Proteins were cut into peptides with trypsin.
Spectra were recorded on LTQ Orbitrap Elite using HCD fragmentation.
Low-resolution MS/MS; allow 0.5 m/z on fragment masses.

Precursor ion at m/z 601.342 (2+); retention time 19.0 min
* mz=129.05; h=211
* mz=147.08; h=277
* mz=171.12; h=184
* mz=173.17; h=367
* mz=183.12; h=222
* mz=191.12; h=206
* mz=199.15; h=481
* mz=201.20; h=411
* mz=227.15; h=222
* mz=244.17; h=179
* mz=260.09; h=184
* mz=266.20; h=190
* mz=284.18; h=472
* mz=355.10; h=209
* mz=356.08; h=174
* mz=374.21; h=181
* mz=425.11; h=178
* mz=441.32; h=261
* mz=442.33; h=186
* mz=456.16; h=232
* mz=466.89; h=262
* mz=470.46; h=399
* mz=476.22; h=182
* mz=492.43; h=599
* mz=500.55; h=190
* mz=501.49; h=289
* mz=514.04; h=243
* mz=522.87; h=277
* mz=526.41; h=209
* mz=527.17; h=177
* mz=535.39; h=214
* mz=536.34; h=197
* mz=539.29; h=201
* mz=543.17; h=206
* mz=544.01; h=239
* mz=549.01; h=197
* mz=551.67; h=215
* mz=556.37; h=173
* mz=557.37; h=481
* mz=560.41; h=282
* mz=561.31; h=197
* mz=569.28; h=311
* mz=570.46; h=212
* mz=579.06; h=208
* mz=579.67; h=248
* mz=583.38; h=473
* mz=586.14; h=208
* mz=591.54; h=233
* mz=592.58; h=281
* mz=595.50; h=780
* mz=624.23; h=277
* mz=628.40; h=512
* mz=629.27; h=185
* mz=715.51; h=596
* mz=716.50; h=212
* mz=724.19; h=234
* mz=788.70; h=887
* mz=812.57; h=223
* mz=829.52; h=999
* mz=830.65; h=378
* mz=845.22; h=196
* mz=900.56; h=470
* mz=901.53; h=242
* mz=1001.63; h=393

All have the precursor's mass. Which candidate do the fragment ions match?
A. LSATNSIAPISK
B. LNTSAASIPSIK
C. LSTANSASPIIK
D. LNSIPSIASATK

The answer is C, LSTANSASPIIK. Matched b and y ions stand at 7 for A, 4 for B, 11 for C and 1 for D.

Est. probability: 0.99
Fragment assignments:
147.08 → y1
173.17 → a2
183.12 → b2-H2O
201.20 → b2
284.18 → b3-H2O
470.46 → y4
501.49 → y10²⁺
556.37 → b6-H2O
557.37 → y5
592.58 → parent-H2O²⁺
628.40 → y6
629.27 → y6 iso1
715.51 → y7
716.50 → y7 iso1
829.52 → y8
830.65 → y8 iso1
900.56 → y9
901.53 → y9 iso1
1001.63 → y10